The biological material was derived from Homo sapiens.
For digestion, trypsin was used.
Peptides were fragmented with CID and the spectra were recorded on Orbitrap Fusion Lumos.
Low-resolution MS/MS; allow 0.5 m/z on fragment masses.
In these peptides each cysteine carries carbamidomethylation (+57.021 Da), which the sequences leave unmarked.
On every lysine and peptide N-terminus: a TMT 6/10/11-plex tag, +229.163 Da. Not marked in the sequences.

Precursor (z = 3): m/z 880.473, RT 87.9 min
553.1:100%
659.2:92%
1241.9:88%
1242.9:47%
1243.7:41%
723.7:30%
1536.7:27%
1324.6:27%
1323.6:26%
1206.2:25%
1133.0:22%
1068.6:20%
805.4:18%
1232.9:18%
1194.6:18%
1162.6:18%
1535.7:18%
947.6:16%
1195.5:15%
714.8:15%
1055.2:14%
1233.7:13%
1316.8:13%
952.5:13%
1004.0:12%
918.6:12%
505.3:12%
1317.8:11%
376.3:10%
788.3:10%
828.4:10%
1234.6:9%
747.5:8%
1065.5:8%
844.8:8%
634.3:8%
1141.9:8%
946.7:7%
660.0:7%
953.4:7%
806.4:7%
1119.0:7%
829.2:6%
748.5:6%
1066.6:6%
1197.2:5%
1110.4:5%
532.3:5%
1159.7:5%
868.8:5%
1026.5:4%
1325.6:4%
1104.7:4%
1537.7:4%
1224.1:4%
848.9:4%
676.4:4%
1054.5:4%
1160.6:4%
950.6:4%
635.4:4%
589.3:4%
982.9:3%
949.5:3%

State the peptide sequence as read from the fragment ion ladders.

Precursor (3+) at m/z 880.473: neutral mass 2638.397 Da.

y series, reading in from the C-terminus, initial value water plus a proton (19.018):
y1 376.3: +357.3 = K(+229.16)
y2 505.3: +129.0 = E
y3 634.3: +129.0 = E
y4 747.5: +113.2 = L/I
y5 1104.7: +357.2 = K(+229.16)
y7 1316.8: +212.1 = a mass that would fit D + P, or L/I + V
From the last y ion up to MH+: 1322.6 = a gap, left open

b series read N-terminus first; origin at a proton (1.007):
b 532.3: +531.3 = a gap, left open
b 589.3: +57.0 = G
b 676.4: +87.1 = S
b 805.4: +129.0 = E
b 952.5: +147.1 = F
b 1065.5: +113.0 = L/I
b 1194.6: +129.1 = E
b 1323.6: +129.0 = E
b 1535.7: +212.1 = a mass that would fit D + P, or L/I + V

What the steps support is [531.3 Da]GSEFLEE[212.1 Da]KLEEK; they leave the rest open. I and L are not distinguished.

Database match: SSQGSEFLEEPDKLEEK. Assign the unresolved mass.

531.3 Da is [TMT6plex]-SSQ, whose residues add up to 531.286.
212.1 Da is PD, whose residues add up to 212.080.
Total: 2638.395 Da calculated, 2638.397 Da from the precursor.

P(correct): 0.99
Identified fragments:
376.3,y1+
505.3,y2+
634.3,y3+
747.5,y4+
1104.7,y5+
553.1,y5++
1316.8,y7+
659.2,y7++
723.7,y8++
844.8,y10++
1026.5,y13++
1054.5,y14++
1162.6,y16++
532.3,b3+
589.3,b4+
676.4,b5+
805.4,b6+
952.5,b7+
1065.5,b8+
1194.6,b9+
1323.6,b10+
1535.7,b12+
1004.0,b14++
1133.0,b16++
788.3,y9++ or b6-NH3+
635.4,y3+ iso1
806.4,b6+ iso1
953.4,b7+ iso1
1066.6,b8+ iso1
1195.5,b9+ iso1
1317.8,y7+ iso1